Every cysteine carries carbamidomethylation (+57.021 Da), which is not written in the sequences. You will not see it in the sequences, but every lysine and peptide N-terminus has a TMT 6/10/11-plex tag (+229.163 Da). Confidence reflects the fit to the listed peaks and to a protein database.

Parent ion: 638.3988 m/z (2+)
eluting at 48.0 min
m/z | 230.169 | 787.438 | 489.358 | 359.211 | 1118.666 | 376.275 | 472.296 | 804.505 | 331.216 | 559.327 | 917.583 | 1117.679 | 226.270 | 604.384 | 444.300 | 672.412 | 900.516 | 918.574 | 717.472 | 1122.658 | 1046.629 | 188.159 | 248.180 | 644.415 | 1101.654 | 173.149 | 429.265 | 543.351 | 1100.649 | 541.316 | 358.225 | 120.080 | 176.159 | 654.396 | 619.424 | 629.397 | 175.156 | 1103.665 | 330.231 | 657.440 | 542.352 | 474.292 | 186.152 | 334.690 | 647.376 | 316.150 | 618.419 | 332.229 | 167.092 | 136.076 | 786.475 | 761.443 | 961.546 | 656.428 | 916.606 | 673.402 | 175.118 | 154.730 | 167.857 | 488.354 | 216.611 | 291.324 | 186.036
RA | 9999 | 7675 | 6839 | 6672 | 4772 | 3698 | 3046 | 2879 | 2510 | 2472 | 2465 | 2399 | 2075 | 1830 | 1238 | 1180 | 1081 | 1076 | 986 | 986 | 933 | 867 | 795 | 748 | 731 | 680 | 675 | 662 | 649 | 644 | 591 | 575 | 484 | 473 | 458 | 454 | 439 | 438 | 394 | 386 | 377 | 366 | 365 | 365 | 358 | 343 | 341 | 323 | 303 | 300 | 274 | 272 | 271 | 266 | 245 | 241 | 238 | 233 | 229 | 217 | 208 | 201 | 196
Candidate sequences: {"EISLDLK": "90%", "ELSLDLK": "5%"}
Leucine and isoleucine cannot be told apart here.
Elemental formula: C52[13C]8H104N10[15N]2O17 | Calculated mass: 1274.7851 Da | Precursor mass error: -1.6 ppm | Explained intensity: 68% | Bond coverage: 6 of 6 | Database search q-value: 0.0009 | Residues the ladder does not order: none
What each peak is (first sequence): 376.275 [y1], 489.358 [y2], 604.384 [y3], 717.472 [y4], 804.505 [y5], 917.583 [y6], 359.211 [b1], 472.296 [b2], 559.327 [b3], 672.412 [b4], 787.438 [b5], 900.516 [b6], 541.316 [b3-H2O], 654.396 [b4-H2O], 331.216 [a1], 444.300 [a2], 644.415 [a4], 629.397 [parent-H2O^2+], 316.150 [int. SLD], 230.169 [tag ion]

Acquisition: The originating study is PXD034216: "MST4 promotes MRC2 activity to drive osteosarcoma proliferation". The sample was prepared from Homo sapiens. Proteins were cut into peptides with trypsin. Fragmentation by HCD; spectra measured on Orbitrap Fusion.